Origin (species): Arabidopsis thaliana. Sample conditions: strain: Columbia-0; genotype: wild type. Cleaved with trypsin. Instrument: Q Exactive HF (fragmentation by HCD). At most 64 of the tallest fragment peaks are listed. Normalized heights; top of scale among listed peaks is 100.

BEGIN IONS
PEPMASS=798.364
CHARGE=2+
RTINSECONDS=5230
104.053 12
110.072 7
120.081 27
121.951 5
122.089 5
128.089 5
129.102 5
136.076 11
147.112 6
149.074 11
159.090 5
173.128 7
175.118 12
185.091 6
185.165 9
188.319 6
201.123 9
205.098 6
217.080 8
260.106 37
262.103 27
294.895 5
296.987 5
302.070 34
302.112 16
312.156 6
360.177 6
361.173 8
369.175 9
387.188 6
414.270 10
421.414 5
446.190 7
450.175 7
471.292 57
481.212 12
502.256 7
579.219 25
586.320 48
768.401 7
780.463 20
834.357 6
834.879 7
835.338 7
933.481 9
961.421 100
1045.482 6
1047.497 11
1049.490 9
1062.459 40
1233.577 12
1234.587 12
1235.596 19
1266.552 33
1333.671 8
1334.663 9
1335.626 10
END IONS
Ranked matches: {"ESIGFTPWVEC[+57.0215]N[+0.9840]R": 0.99}
Modifications: carbamidomethylation on C11 and deamidation on N12 | Theoretical neutral mass: 1594.7086 Da | Share of listed intensity explained: 36% | Cleavages seen: 8 of 12 | Precursor neutral mass: 1594.713 Da
Interpreted peaks: imm F at 120.081, imm W at 159.090, y1 at 175.118, b2 at 217.080, b3-H2O at 312.156, b4-H2O at 369.175, b4 at 387.188, y3 at 450.175, y7(2+) at 481.212, y4 at 579.219, y7 at 961.421, y8 at 1062.459, y10 at 1266.552